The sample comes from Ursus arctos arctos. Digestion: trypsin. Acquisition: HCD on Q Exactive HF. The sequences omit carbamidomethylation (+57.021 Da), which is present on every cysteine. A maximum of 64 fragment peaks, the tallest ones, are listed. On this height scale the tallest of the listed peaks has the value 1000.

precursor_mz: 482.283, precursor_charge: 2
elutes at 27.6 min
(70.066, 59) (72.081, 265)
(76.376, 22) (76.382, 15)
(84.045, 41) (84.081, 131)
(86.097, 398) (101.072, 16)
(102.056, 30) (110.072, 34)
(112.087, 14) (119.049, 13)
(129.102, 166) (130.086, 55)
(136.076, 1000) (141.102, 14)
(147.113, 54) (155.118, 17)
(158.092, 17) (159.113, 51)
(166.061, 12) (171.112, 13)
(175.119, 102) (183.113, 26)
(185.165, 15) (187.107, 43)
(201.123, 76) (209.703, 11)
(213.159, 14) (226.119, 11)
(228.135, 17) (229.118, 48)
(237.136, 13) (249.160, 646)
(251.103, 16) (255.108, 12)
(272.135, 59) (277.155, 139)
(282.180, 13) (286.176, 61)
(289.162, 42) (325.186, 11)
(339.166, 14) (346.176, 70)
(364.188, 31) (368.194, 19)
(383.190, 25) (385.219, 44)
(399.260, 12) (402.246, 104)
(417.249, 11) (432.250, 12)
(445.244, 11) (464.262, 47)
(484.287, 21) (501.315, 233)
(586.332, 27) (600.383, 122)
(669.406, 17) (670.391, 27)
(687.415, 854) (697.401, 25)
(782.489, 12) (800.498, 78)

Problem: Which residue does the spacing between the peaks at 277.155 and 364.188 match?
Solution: Between the peaks lies a gap of 87.033, matching serine (S), for which the residue mass is 87.032.

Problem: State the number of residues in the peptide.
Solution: Number of residues: 8.

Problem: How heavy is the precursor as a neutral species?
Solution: Computed: 962.551 Da. Method: (m/z − 1.00728) × 2.

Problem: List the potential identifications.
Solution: YLSVVLNR
Probability: 99%

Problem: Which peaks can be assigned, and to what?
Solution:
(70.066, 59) [none] (72.081, 265) [imm V]
(76.376, 22) [none] (76.382, 15) [none]
(84.045, 41) [none] (84.081, 131) [none]
(86.097, 398) [imm L/I] (101.072, 16) [none]
(102.056, 30) [none] (110.072, 34) [none]
(112.087, 14) [imm R-NH3] (119.049, 13) [none]
(129.102, 166) [none] (130.086, 55) [none]
(136.076, 1000) [imm Y] (141.102, 14) [none]
(147.113, 54) [none] (155.118, 17) [none]
(158.092, 17) [y1-NH3] (159.113, 51) [SV-CO internal]
(166.061, 12) [none] (171.112, 13) [none]
(175.119, 102) [y1] (183.113, 26) [LS-H2O internal]
(185.165, 15) [VL-CO internal] (187.107, 43) [SV internal]
(201.123, 76) [LS internal] (209.703, 11) [none]
(213.159, 14) [VL internal] (226.119, 11) [none]
(228.135, 17) [LN internal] (229.118, 48) [none]
(237.136, 13) [none] (249.160, 646) [a2]
(251.103, 16) [none] (255.108, 12) [none]
(272.135, 59) [y2-NH3] (277.155, 139) [b2]
(282.180, 13) [none] (286.176, 61) [SVV internal]
(289.162, 42) [y2] (325.186, 11) [none]
(339.166, 14) [none] (346.176, 70) [b3-H2O]
(364.188, 31) [b3] (368.194, 19) [none]
(383.190, 25) [none] (385.219, 44) [y3-NH3]
(399.260, 12) [LSVV internal] (402.246, 104) [y3]
(417.249, 11) [none] (432.250, 12) [none]
(445.244, 11) [b4-H2O] (464.262, 47) [none]
(484.287, 21) [y4-NH3] (501.315, 233) [y4]
(586.332, 27) [none] (600.383, 122) [y5]
(669.406, 17) [y6-H2O] (670.391, 27) [y6-NH3]
(687.415, 854) [y6] (697.401, 25) [none]
(782.489, 12) [y7-H2O] (800.498, 78) [y7]

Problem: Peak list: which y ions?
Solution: y1, y2, y3, y4, y5, y6 and y7.

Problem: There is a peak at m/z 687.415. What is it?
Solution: The identity of the m/z 687.415 peak is y6: the last 6 residues (SVVLNR), charge 1+.